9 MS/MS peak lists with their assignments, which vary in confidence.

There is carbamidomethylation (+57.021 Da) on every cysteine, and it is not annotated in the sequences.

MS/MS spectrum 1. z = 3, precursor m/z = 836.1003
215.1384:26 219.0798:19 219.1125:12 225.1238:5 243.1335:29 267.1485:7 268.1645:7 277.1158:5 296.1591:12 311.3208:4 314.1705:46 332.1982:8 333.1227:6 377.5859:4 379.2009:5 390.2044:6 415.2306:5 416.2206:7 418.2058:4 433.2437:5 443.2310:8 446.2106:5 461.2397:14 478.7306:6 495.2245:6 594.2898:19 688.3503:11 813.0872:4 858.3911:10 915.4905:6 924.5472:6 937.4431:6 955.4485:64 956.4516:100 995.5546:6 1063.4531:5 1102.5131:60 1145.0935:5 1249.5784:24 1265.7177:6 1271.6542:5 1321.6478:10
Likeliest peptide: M[Oxidation]ANLACVGSHAINGVAALHTELLK (confidence 0.60)
Fragment assignments:
219.0798	b2
333.1227	b3
446.2106	b4
924.5472	y8
1265.7177	y12

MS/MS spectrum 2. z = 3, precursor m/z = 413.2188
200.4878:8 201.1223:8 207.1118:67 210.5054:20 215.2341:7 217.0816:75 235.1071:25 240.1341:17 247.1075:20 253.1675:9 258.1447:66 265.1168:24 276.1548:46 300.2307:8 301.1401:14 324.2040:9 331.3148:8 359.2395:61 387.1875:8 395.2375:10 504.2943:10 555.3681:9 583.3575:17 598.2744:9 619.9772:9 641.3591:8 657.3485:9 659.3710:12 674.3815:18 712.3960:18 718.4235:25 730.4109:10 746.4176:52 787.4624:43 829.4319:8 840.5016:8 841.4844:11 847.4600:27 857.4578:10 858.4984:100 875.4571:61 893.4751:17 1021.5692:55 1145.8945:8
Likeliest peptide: SEYAIRLEEK (confidence 0.99)
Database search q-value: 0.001
Fragment assignments:
207.1118	int(YA-CO)
217.0816	b2
235.1071	int(YA)
258.1447	y2-H2O
276.1548	y2
387.1875	y3-H2O
504.2943	int(YAIR)
657.3485	y5-NH3
674.3815	y5
787.4624	y6
840.5016	y7-H2O
841.4844	y7-NH3
858.4984	y7
1021.5692	y8

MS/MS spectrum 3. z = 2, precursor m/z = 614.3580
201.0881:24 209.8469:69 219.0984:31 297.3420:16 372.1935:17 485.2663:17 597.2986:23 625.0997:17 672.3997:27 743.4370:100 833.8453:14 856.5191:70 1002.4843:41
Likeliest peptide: DAGKIAGLDVLR (confidence 0.90)
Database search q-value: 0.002
Source protein: Chaperone protein DnaK (dnaK, A0ABT6F1E4)
Protein positions: 155-166
Fragment assignments:
485.2663	b5
672.3997	y6
743.4370	y7
856.5191	y8

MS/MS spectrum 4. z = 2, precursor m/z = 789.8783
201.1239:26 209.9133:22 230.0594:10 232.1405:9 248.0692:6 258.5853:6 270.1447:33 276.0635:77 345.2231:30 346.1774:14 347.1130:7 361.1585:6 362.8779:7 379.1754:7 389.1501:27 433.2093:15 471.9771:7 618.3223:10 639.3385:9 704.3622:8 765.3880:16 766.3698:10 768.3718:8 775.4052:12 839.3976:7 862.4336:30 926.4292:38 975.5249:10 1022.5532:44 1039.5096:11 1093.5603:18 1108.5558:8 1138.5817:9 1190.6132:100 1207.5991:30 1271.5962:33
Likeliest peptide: CDLPAGSLFGTDGIR (confidence 0.90)
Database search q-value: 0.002
Source protein: Phosphoglucosamine mutase (glmM, B1XP15)
Protein positions: 25-39
Fragment assignments:
201.1239	int(SL)
248.0692	a2
276.0635	b2
345.2231	y3
389.1501	b3
618.3223	y6
765.3880	y7
1093.5603	y11
1190.6132	y12

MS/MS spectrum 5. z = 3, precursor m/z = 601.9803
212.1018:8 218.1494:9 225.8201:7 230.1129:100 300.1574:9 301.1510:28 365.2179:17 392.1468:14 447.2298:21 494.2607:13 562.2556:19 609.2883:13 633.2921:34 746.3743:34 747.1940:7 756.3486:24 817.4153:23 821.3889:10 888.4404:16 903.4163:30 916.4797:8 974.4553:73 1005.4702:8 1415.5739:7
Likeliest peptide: M[Oxidation]KTPLTEAVALADSQGR (confidence 0.90)
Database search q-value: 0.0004
Source protein: C-phycocyanin subunit alpha (cpcA, P03943)
Protein positions: 1-17
Fragment assignments:
447.2298	y4
494.2607	b9 2+
562.2556	y5
633.2921	y6
746.3743	y7
817.4153	b7
888.4404	b8
916.4797	y9

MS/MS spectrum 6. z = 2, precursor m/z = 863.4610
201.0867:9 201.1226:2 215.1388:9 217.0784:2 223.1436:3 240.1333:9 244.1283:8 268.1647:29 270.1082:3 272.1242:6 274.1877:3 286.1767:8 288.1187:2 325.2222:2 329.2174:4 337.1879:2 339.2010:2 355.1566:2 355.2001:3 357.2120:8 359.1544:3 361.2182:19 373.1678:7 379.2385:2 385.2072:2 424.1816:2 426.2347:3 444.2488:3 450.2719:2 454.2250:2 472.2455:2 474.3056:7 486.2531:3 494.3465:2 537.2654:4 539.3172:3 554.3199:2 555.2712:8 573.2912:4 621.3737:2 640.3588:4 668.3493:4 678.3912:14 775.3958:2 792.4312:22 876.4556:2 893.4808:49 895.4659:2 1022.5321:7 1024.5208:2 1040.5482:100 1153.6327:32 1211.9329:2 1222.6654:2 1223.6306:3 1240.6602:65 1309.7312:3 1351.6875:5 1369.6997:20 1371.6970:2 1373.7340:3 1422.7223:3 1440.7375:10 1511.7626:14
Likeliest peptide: LTAAESLFTNGFISVR (confidence 0.99)
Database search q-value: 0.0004
Source protein: Phycobilisome 32.3 kDa linker polypeptide, phycocyanin-associated, rod (cpcC, Q05237)
Protein positions: 54-69
Fragment assignments:
201.0867	int(AE)
201.1226	int(SL)
215.1388	b2
244.1283	int(TAA)
268.1647	b3-H2O
270.1082	int(AES-H2O)
272.1242	int(AAE)
274.1877	y2
286.1767	b3
288.1187	int(AES)
329.2174	a4
339.2010	b4-H2O
357.2120	b4
359.1544	int(AAES)
361.2182	y3
373.1678	int(TAAE)
474.3056	y4
486.2531	b5
555.2712	b6-H2O
573.2912	b6
621.3737	y5
668.3493	b7-H2O
678.3912	y6
775.3958	y7-NH3
792.4312	y7
876.4556	y8-NH3
893.4808	y8
1022.5321	y9-H2O
1040.5482	y9
1153.6327	y10
1222.6654	y11-H2O
1223.6306	y11-NH3
1240.6602	y11
1351.6875	y12-H2O
1369.6997	y12
1422.7223	y13-H2O
1440.7375	y13
1511.7626	y14

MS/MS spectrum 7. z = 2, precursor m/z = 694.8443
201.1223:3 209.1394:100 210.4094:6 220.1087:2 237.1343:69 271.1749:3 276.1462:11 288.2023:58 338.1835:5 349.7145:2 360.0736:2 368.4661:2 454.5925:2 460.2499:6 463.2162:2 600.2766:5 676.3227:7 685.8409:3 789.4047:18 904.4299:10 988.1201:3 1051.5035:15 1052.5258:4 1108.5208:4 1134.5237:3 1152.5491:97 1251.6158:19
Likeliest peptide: HVTFDISEGDLR (confidence 0.99)
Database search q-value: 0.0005
Source protein: Ferredoxin--NADP reductase (petH, P31973)
Protein positions: 144-155
Fragment assignments:
201.1223	int(VT)
209.1394	a2
237.1343	b2
271.1749	y2-NH3
288.2023	y2
338.1835	b3
460.2499	y4
463.2162	int(VTFD)
600.2766	b5
676.3227	y6
685.8409	p-H2O 2+
789.4047	y7
904.4299	y8
1051.5035	y9
1152.5491	y10
1251.6158	y11

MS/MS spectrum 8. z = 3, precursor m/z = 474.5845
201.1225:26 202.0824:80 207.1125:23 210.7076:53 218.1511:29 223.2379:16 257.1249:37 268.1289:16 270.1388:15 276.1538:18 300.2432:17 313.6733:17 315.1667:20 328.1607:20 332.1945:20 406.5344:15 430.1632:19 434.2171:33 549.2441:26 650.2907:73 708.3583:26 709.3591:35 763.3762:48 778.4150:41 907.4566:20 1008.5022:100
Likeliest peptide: LSNVTEADRAFAK (confidence 0.99)
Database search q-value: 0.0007
Source protein: Carboxysome assembly protein CcmM (ccmM, O30711)
Protein positions: 167-179
Fragment assignments:
201.1225	b2
218.1511	y2
315.1667	b3
778.4150	y7
907.4566	y8
1008.5022	y9

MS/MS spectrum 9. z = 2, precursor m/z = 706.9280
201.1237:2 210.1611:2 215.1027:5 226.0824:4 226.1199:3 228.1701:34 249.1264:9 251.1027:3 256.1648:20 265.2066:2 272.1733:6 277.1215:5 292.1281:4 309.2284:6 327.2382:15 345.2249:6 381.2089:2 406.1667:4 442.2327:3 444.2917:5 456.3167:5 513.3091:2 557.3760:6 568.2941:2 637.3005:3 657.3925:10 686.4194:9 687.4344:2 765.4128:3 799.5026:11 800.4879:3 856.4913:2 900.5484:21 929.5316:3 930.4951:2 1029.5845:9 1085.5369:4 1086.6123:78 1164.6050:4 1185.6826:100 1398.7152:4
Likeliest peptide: VKVGETIEIVGIR (confidence 0.99)
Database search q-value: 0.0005
Source protein: Elongation factor Tu (tuf, B1XI63)
Protein positions: 247-259
Fragment assignments:
210.1611	b2-H2O
228.1701	b2
309.2284	b3-H2O
327.2382	b3
345.2249	y3
444.2917	y4
557.3760	y5
657.3925	y12 2+
686.4194	y6
799.5026	y7
900.5484	y8
1029.5845	y9
1086.6123	y10
1185.6826	y11

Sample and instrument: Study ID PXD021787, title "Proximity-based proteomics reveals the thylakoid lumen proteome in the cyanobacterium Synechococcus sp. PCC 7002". Species listed for the study: Synechococcus sp. and Picosynechococcus sp. PCC 7002. Digested with trypsin. What were the spectra measured on? Q Exactive HF-X. Fragment m/z values are singly charged equivalents where a charge could be assigned, and as recorded otherwise.